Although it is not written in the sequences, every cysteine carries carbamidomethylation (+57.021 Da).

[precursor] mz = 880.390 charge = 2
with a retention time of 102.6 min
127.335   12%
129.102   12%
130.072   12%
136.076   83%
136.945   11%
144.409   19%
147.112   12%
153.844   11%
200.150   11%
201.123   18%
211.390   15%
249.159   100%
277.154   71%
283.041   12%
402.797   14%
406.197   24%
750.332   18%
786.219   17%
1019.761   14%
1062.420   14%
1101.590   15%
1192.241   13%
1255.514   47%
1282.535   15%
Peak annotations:
147.112	y1
750.332	y6
1255.514	y11
277.154	b2
406.197	b3
129.102	y1-18
249.159	a2
136.076	imm(Y)
Assignment: YLEVGGDEFDEEVMK
Probability: 90%
Calculated monoisotopic mass: 1758.7658 Da | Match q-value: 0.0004 | Taxon: Sparus aurata | Observed mass: 1758.765 Da | Order not fixed by the main ion series: Y1-L2, G5-F9, D10-M14

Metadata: Sample source (organism): Sparus aurata. Sample conditions: material: liver; trial: overcrowding; time: 54 days. The proteins had been digested by trypsin. The spectra were recorded on Q Exactive.